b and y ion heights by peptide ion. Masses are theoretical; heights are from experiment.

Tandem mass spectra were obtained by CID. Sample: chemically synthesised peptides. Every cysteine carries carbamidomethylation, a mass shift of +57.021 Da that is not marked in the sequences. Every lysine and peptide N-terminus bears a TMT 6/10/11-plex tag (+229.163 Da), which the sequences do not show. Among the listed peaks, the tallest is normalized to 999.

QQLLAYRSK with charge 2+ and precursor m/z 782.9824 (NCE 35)
{358.2288, 428} = b1+;
{376.2757, 428} = y1+;
{463.3078, 380} = y2+;
{486.2874, 571} = b2+;
{540.3423, 48} = y7++;
{551.8322, 285} = b7++;
{595.3481, 95} = b8++;
{599.3714, 714} = b3+;
{604.3716, 666} = y8++;
{619.4089, 238} = y3+;
{712.4555, 809} = b4+;
{853.5093, 619} = y5+;
{946.5559, 333} = b6+;
{966.5934, 714} = y6+;
{1079.6775, 476} = y7+;
{1102.6571, 285} = b7+;
{1189.6891, 238} = b8+;
{1207.7361, 999} = y8+

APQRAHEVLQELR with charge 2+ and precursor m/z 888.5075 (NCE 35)
{288.2030, 411} = y2+;
{301.2073, 118} = b1+;
{417.2456, 59} = y3+;
{445.7615, 59} = b6++;
{510.2828, 118} = b7++;
{545.3042, 176} = y4+;
{559.8170, 176} = b8++;
{616.3591, 118} = b9++;
{625.8518, 118} = y10++;
{658.3882, 118} = y5+;
{680.3884, 411} = b10++;
{682.4198, 118} = b4+;
{738.4075, 470} = y12++;
{744.9097, 999} = b11++;
{753.4569, 235} = b5+;
{757.4567, 646} = y6+;
{801.4517, 823} = b12++;
{1019.5584, 588} = b7+;
{1023.5582, 235} = y8+;
{1094.5953, 294} = y9+;
{1118.6268, 176} = b8+;
{1231.7108, 118} = b9+;
{1359.7694, 118} = b10+;
{1475.8077, 59} = y12+;
{1488.8120, 940} = b11+;
{1601.8961, 646} = b12+

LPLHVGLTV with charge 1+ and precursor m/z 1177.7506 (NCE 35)
{343.2543, 70} = b1+;
{440.3070, 30} = b2+;
{553.3911, 200} = b3+;
{625.3668, 140} = y6+;
{690.4500, 829} = b4+;
{738.4509, 10} = y7+;
{789.5184, 909} = b5+;
{835.5036, 999} = y8+;
{846.5399, 320} = b6+;
{959.6240, 809} = b7+;
{1060.6716, 380} = b8+